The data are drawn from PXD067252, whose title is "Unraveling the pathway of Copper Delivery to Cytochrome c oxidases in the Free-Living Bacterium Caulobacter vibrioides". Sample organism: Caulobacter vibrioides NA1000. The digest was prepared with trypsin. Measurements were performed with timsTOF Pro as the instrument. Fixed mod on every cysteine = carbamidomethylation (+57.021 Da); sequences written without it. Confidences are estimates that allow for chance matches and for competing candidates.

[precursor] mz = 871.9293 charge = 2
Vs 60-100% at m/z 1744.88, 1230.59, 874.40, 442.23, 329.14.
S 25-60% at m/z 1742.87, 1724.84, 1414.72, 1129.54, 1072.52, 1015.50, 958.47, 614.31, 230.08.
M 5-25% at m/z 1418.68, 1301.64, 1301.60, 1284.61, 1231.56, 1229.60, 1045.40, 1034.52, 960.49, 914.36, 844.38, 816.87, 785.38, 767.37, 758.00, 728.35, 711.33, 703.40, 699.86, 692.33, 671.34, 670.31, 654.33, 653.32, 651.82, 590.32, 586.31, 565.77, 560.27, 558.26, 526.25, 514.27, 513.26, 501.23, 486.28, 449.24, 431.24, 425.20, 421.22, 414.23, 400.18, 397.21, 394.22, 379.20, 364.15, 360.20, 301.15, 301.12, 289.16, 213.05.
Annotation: 360.20: y3+ | 431.24: y4+ | 560.27: y5+ | 958.47: y9+ | 1015.50: y10+ | 1072.52: y11+ | 1129.54: y12+ | 1230.59: y13+ | 1301.64: y14+ | 1414.72: y15+ | 230.08: b2+ | 329.14: b3+ | 442.23: b4+ | 513.26: b5+ | 614.31: b6+ | 671.34: b7+ | 728.35: b8+ | 785.38: b9+ | 1284.61: y14-NH3+ | 213.05: b2-NH3+ | 425.20: b4-NH3+ | 653.32: b7-H2O+ | 711.33: b8-NH3+ | 767.37: b9-H2O+ | 1034.52: b12-H2O+ | 301.15: a3+ | 586.31: a6+
Matches: {"DNVIATGGGPGLMEAANR": "secure"}
Intensity explained: 59%
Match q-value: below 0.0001
Protein's organism: Caulobacter vibrioides
Order not shown by the fragments: D1-N2, P10-M13, A16-R18